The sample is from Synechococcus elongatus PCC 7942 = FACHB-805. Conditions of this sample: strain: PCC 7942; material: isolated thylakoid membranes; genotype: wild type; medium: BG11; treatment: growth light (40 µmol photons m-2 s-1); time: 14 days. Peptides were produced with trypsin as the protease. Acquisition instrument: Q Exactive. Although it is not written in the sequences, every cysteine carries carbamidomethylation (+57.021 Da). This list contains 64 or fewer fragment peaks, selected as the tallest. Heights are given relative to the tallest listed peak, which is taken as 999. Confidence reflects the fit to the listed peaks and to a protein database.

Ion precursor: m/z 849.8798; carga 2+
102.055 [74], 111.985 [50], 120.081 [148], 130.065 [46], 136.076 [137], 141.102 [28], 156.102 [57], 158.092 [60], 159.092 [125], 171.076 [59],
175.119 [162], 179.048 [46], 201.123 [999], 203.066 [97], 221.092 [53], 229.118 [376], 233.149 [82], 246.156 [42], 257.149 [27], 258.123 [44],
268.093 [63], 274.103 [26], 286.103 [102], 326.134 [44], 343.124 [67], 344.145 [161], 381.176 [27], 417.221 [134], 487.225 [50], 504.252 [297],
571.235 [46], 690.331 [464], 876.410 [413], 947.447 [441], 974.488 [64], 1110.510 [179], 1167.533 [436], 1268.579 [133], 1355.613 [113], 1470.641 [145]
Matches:
- DIDSTGYAWWSGNAR (high)
Elemental formula: C75H103N21O25; Precursor error: +1.0 ppm; Intensity explained: 84%; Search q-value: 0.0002; Precursor neutral mass: 1697.745 Da; Residues the ladder does not order: D1-I2, G12-N13
Peaks accounted for: 136.076 = imm. Y | 158.092 = y1-NH3 | 159.092 = imm. W | 175.119 = y1 | 201.123 = a2 | 203.066 = internal DS | 221.092 = internal GY | 229.118 = b2 | 246.156 = y2 | 258.123 = internal AW | 326.134 = b3-H2O | 344.145 = b3 | 417.221 = y4 | 487.225 = y5-NH3 | 504.252 = y5 | 571.235 = b6-H2O | 690.331 = y6 | 876.410 = y7 | 947.447 = y8 | 1110.510 = y9 | 1167.533 = y10 | 1268.579 = y11 | 1355.613 = y12 | 1470.641 = y13